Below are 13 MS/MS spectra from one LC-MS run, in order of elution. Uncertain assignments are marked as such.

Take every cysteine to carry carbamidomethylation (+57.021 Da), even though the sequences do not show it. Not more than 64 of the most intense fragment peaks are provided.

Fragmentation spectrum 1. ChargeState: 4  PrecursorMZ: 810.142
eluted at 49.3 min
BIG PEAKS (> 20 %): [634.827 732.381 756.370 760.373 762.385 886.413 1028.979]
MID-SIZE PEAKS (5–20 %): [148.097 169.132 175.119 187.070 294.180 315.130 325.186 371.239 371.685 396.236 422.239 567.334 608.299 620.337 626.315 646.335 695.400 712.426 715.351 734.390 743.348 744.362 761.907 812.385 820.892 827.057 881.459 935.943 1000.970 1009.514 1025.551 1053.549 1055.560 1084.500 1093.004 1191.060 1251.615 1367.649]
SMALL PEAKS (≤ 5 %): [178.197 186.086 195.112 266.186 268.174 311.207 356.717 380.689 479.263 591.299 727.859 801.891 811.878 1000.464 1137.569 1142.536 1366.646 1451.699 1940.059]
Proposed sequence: R[+14.0157]PQYSNPPVQGEVMEGADNQGAGEQGRPVR
Confidence: 0.85
Backbone bonds with an ion: 18 of 29
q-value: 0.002
Explained peaks: 175.119 y1, 186.086 QG internal, 187.070 GE internal, 195.112 PP internal, 268.174 b2, 294.180 PPV internal, 315.130 QGE internal, 325.186 PVQ internal, 356.717 y6^2, 371.239 y3, 371.685 b6-H2O^2, 380.689 b6^2, 396.236 b3, 422.239 PPVQ internal, 479.263 PPVQG internal, 567.334 y5-NH3, 591.299 b10^2, 626.315 y12-NH3^2, 634.827 y12^2, 646.335 b5, 695.400 y6-NH3, 712.426 y6, 727.859 y14^2, 732.381 a6, 743.348 b6-NH3, 756.370 y15^2, 760.373 b6, 811.878 y16-H2O^2, 812.385 y16-NH3^2, 820.892 y16^2, 881.459 y8-NH3, 886.413 y17^2, 935.943 y18^2, 1000.464 y19^2, 1000.970 y19^2+i, 1009.514 y10-NH3, 1025.551 a9, 1028.979 y20^2, 1053.549 b9, 1084.500 y21-NH3^2, 1093.004 y21^2, 1137.569 y11-NH3, 1142.536 y22^2, 1191.060 y23^2, 1251.615 y12-NH3, 1366.646 y13-NH3, 1367.649 b12

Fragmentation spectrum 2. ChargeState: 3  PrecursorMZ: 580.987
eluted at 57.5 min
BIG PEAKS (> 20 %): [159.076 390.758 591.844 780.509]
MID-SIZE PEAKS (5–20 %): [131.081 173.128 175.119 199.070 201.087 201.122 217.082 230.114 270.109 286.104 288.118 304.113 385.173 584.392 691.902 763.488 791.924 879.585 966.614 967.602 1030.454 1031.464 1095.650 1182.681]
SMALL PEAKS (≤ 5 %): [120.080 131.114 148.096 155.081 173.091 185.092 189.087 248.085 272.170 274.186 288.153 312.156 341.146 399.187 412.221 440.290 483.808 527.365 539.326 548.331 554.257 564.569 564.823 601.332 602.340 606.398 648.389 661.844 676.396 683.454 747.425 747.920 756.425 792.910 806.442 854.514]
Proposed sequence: SAAESISESVPVGPK[+28.0313]VR
Confidence: 0.85
Backbone bonds with an ion: 14 of 16
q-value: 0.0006
Explained peaks: 131.081 a2, 155.081 GP internal, 159.076 b2, 173.091 AE-CO internal, 173.128 SI-CO internal, 175.119 y1, 189.087 ES-CO internal, 199.070 ES-H2O internal, 201.087 AE internal, 201.122 SI internal, 217.082 ES internal, 230.114 b3, 270.109 AES-H2O internal, 274.186 y2, 286.104 SES-H2O internal, 288.118 AES internal, 288.153 SIS internal, 304.113 SES internal, 341.146 b4-H2O, 390.758 y7^2, 440.290 y8^2, 483.808 y9^2, 527.365 y4, 539.326 y10-H2O^2, 548.331 y10^2, 584.392 y5, 591.844 y11^2, 606.398 PVGPK[+28.0313]V internal, 648.389 y12^2, 683.454 y6, 691.902 y13^2, 747.425 y14-H2O^2, 747.920 y14-NH3^2, 756.425 y14^2, 763.488 y7-NH3, 780.509 y7, 879.585 y8, 966.614 y9, 1095.650 y10, 1182.681 y11

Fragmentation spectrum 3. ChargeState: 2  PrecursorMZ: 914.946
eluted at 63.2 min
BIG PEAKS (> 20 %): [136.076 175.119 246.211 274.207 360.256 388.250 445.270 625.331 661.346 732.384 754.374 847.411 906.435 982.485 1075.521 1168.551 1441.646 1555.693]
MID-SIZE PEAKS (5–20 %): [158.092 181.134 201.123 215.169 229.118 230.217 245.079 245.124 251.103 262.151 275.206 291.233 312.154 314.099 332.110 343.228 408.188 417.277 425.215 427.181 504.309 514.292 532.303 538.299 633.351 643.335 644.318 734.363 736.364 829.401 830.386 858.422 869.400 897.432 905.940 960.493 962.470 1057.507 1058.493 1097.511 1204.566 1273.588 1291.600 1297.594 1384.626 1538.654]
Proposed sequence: SK[+14.0157]NKEMDIDESLYSR
Confidence: 0.35
Close rivals: SKNK[+14.0157]EMDIDESLYSR (confidence 0.35); SKNKE[+14.0157]MDIDESLYSR (confidence 0.15)
Explained peaks, taking the likeliest candidate: 136.076 Imm-Y, 158.092 y1-NH3, 175.119 y1, 201.123 SL internal, 229.118 DI internal, 245.079 DE internal, 245.124 y2-NH3, 251.103 YS internal, 262.151 y2, 314.099 DES-H2O internal, 332.110 DES internal, 408.188 y3-NH3, 425.215 y3, 538.299 y4, 625.331 y5, 736.364 y6-H2O, 754.374 y6, 869.400 y7, 905.940 precursor-H2O^2, 906.435 precursor-NH3^2, 982.485 y8, 1057.507 b9-H2O, 1058.493 b9-NH3, 1097.511 y9

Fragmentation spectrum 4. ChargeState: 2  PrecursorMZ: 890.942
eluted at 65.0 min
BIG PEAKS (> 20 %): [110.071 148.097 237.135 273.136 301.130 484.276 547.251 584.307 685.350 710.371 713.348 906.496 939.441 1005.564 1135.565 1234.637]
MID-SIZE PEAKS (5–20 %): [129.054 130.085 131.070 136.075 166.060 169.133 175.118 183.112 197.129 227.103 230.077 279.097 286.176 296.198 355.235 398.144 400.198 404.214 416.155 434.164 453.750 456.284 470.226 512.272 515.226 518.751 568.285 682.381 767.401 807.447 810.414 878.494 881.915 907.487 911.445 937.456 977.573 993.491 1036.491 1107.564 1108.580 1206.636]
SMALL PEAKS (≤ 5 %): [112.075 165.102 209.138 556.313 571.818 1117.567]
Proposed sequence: GGDPTK[+28.0313]EPEPVVHYDI
Confidence: 0.85
Backbone bonds with an ion: 7 of 15
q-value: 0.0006
Explained peaks: 110.071 Imm-H, 136.075 Imm-Y, 230.077 b3, 296.198 PVV internal, 355.235 PTK[+28.0313] internal, 400.198 VHY internal, 416.155 HYD internal, 470.226 b9^2, 484.276 PTK[+28.0313]E internal, 512.272 K[+28.0313]EPE internal, 515.226 VHYD internal, 518.751 b10^2, 547.251 y4, 556.313 a6, 568.285 b11^2, 584.307 b6, 685.350 a7, 710.371 PTK[+28.0313]EPE internal, 713.348 b7, 767.401 y13-H2O^2, 911.445 a9, 939.441 b9, 1036.491 b10, 1107.564 a11, 1117.567 b11-H2O, 1135.565 b11, 1206.636 a12, 1234.637 b12

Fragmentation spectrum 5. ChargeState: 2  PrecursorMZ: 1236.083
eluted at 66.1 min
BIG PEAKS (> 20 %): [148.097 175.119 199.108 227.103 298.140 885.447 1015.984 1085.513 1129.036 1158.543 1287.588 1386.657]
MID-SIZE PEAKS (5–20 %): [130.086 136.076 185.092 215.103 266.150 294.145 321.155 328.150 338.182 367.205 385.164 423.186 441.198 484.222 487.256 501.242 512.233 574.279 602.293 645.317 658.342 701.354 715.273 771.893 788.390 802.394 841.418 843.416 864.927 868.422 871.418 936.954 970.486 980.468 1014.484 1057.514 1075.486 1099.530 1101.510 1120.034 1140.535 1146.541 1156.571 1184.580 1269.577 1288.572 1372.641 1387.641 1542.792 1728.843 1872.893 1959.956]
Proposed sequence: ATPEASGSGEK[+70.0419]VEGSEPSVTYYR
Confidence: 0.85
Backbone bonds with an ion: 12 of 22
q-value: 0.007
Explained peaks: 136.076 Imm-Y, 175.119 y1, 185.092 PS internal, 199.108 TP internal, 227.103 PE internal, 298.140 PEA internal, 321.155 y2-NH3, 328.150 TPE internal, 338.182 y2, 484.222 y3-NH3, 501.242 y3, 602.293 y4, 701.354 y5, 788.390 y6, 868.422 y7-NH3, 885.447 y7, 1014.484 y8, 1057.514 a11, 1085.513 b11, 1101.510 y9, 1140.535 y10-H2O, 1158.543 y10, 1184.580 b12, 1269.577 y11-H2O, 1287.588 y11, 1386.657 y12

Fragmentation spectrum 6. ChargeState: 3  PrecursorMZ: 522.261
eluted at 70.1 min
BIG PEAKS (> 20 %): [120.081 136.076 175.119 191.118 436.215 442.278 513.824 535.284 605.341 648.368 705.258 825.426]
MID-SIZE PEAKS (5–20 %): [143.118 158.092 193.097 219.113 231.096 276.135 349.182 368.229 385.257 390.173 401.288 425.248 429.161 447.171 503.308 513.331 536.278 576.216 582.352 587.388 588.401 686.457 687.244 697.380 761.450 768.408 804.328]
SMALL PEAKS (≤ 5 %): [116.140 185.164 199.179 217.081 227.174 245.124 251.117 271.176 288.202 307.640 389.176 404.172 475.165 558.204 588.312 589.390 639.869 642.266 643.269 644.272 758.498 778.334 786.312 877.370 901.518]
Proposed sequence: SE[+14.0157]SEEEVLLVSSSR
Confidence: 0.55
Close rivals: SESE[+14.0157]EEVLLVSSSR (confidence 0.30)
Explained peaks, taking the likeliest candidate: 158.092 y1-NH3, 175.119 y1, 231.096 b2, 245.124 y2-NH3, 349.182 y3, 429.161 b4-H2O, 436.215 y4, 447.171 b4, 475.165 SEEE internal, 535.284 y5, 558.204 b5-H2O, 576.216 b5, 648.368 y6, 687.244 b6-H2O, 705.258 b6, 761.450 y7, 786.312 b7-H2O, 804.328 b7

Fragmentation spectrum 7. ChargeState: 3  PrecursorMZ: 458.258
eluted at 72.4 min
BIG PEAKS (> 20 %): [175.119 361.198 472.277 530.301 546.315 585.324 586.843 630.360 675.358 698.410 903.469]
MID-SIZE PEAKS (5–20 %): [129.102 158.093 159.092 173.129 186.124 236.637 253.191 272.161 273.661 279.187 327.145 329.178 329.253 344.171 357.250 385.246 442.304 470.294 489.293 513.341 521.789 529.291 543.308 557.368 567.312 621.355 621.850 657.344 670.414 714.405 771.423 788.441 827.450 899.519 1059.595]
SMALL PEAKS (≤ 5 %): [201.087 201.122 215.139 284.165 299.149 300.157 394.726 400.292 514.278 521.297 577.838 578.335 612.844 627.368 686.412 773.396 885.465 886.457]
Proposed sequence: ASLK[+70.0419]DLEGKWR
Confidence: 0.30
Explained peaks: 158.093 y1-NH3, 159.092 Imm-W, 173.129 SL-CO internal, 175.119 y1, 186.124 GK internal, 201.122 SL internal, 236.637 y3-NH3^2, 272.161 b3, 273.661 y4^2, 300.157 LEG internal, 329.178 y5-H2O^2, 344.171 y2-NH3, 361.198 y2, 394.726 y6^2, 442.304 a4, 470.294 b4, 489.293 y3, 529.291 y4-NH3, 546.315 y4, 567.312 b5-H2O, 585.324 b5, 657.344 y5-H2O, 670.414 a6, 675.358 y5, 698.410 b6, 788.441 y6, 827.450 b7, 885.465 y7-H2O, 903.469 y7

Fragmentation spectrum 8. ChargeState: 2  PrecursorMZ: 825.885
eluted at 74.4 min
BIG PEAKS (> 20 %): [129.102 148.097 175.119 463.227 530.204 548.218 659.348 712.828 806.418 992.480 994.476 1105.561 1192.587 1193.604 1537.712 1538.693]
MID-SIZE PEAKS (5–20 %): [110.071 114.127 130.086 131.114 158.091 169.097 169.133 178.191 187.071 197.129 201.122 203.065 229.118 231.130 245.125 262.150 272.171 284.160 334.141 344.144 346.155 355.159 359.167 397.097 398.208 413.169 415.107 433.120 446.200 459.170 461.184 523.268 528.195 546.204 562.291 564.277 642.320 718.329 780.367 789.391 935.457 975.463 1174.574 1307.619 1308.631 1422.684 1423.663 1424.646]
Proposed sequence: not identified

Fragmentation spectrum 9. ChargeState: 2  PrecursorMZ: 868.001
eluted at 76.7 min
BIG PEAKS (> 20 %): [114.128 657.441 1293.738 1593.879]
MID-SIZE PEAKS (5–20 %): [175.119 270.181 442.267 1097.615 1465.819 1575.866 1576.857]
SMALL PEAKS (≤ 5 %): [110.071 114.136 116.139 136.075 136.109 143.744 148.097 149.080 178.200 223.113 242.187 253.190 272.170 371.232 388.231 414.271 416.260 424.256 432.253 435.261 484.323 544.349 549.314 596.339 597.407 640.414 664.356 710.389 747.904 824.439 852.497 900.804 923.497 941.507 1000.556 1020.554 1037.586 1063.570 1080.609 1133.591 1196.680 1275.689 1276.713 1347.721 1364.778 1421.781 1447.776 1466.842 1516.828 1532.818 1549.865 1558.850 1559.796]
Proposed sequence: [+28.0313]-LQTAPVPMPDLK[+28.0313]NVR
Confidence: 0.90
Backbone bonds with an ion: 11 of 14
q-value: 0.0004
Explained peaks: 114.128 a1, 175.119 y1, 242.187 a2, 270.181 b2, 371.232 b3, 388.231 y3, 414.271 a4, 424.256 b4-H2O, 435.261 y7^2, 442.267 b4, 549.314 y9^2, 596.339 PDLK[+28.0313]N internal, 640.414 y5-NH3, 657.441 y5, 710.389 PMPDLK[+28.0313] internal, 852.497 y7-NH3, 1000.556 y8, 1097.615 y9, 1196.680 y10, 1276.713 y11-NH3, 1293.738 y11, 1364.778 y12, 1465.819 y13, 1575.866 y14-H2O, 1576.857 y14-NH3, 1593.879 y14

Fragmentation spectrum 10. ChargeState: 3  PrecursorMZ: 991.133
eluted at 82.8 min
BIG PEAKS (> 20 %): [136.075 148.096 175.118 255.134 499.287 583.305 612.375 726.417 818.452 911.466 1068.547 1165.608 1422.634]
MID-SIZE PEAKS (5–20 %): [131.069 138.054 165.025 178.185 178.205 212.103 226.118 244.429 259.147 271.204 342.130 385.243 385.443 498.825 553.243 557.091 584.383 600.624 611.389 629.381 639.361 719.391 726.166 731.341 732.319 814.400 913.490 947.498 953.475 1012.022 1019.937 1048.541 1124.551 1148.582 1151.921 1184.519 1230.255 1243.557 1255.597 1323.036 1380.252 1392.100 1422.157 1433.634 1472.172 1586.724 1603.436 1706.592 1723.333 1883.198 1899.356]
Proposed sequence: DK[+28.0313]LNINPEDGMADYSDPSYVK[+28.0313]QMER
Confidence: 0.40
Explained peaks: 136.075 Imm-Y, 175.118 y1, 212.103 NP internal, 255.134 b2-NH3, 342.130 PED internal, 385.243 b3, 499.287 b4, 583.305 y9^2, 612.375 b5, 719.391 y5, 726.417 b6, 818.452 y6, 1068.547 y8, 1124.551 b10, 1148.582 y9-NH3, 1165.608 y9, 1255.597 b11, 1586.724 b14-H2O

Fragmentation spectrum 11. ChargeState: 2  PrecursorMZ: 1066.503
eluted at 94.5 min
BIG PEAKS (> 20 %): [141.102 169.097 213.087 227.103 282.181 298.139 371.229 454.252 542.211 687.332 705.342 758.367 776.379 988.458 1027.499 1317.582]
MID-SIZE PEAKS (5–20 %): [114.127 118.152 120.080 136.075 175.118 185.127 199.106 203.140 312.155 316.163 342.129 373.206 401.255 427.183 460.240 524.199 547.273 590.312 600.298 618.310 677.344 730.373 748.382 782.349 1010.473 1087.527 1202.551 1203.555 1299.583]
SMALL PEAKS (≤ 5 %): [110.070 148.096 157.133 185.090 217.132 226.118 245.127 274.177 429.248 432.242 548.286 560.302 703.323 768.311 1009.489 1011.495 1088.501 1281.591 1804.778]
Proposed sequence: TDK[+28.0313]SSASAPDVDDPEAFPALA
Confidence: 0.80
Explained peaks: 120.080 Imm-F, 185.127 y2-H2O, 203.140 y2, 274.177 y3, 282.181 PAL internal, 298.139 PEA internal, 312.155 PDV internal, 342.129 DPE internal, 371.229 y4, 373.206 b3, 427.183 PDVD internal, 429.248 FPAL internal, 460.240 b4, 542.211 PDVDD internal, 547.273 b5, 590.312 a6, 600.298 b6-H2O, 618.310 b6, 677.344 a7, 687.332 b7-H2O, 705.342 b7, 748.382 a8, 758.367 b8-H2O, 776.379 b8, 988.458 b10, 1087.527 b11, 1202.551 b12, 1203.555 b12+i, 1299.583 b13-H2O, 1317.582 b13

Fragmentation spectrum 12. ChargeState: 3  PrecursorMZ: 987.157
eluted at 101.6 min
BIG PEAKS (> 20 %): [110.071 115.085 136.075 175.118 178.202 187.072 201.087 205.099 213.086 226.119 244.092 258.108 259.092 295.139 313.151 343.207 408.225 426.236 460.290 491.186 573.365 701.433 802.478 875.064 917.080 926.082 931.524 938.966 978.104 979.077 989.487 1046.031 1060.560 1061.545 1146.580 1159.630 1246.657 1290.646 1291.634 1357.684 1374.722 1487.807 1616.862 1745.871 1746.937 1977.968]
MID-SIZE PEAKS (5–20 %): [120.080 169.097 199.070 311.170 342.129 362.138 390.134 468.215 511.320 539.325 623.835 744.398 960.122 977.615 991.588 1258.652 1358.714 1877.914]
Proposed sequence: GEGEAPQSLLTMEEIQSVEETQIK[+28.0313]ER
Confidence: 0.90
Backbone bonds with an ion: 19 of 25
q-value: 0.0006
Explained peaks: 169.097 AP internal, 175.118 y1, 187.072 b2, 201.087 EA internal, 226.119 PQ internal, 244.092 b3, 258.108 GEA internal, 259.092 EE internal, 295.139 PQS-H2O internal, 313.151 PQS internal, 362.138 TME internal, 390.134 MEE internal, 426.236 PQSL internal, 460.290 y3, 573.365 y4, 623.835 y10^2, 701.433 y5, 744.398 y12^2, 802.478 y6, 931.524 y7, 938.966 y15^2, 989.487 y16^2, 1046.031 y17^2, 1060.560 y8, 1159.630 y9, 1246.657 y10, 1258.652 y21^2, 1357.684 y11-NH3, 1358.714 y23^2, 1374.722 y11, 1487.807 y12, 1616.862 y13, 1745.871 y14, 1977.968 y16

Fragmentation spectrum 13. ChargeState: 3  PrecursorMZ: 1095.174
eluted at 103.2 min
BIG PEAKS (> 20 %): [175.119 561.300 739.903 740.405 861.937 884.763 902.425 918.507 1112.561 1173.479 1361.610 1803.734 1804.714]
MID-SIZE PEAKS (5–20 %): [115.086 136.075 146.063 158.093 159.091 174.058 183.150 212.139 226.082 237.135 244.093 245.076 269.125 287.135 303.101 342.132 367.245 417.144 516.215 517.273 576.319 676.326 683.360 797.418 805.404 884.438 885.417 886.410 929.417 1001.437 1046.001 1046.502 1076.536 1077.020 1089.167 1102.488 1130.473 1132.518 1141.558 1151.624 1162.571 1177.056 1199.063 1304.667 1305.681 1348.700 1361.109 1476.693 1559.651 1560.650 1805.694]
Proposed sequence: [+28.0313]-M[+15.9949]ENVDVRDEWQDEDLPRPLPEDTGVER
Confidence: 0.40
Explained peaks: 158.093 y1-NH3, 159.091 Imm-W, 175.119 y1, 226.082 EN-H2O internal, 244.093 EN internal, 245.076 DE internal, 287.135 y2-NH3, 342.132 PED internal, 367.245 LPR internal, 561.300 y5, 676.326 y6, 683.360 y12^2, 739.903 y13^2, 740.405 y13^2+i, 797.418 y14^2, 861.937 y15^2, 902.425 y8, 1089.167 precursor-H2O^3, 1112.561 y10, 1132.518 y19-NH3^2

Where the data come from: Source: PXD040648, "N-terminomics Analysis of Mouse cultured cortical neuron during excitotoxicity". Material from Mus musculus was analysed. The study asks which neuronal proteins are proteolytically processed during glutamate-induced excitotoxicity, using N-terminomics (TAILS) on cultured mouse cortical neurons. Untreated neurons and neurons treated with 100 µM glutamate, with or without 20 µM calpeptin, for 30 or 240 min were differentially dimethyl-labelled and combined 1:1, in three biological replicates. These runs appear to be fractions of a calpeptin plus glutamate, 240 min, replicate 3 mix. Experimental condition: strain: C57BL/6; material: primary cortical neurons (embryonic, 7 days in vitro); medium: neurobasal medium with B27; extract: N-terminal peptide enrichment (TAILS); fraction: fraction 1. Digest: trypsin. Acquired on LTQ Orbitrap with HCD.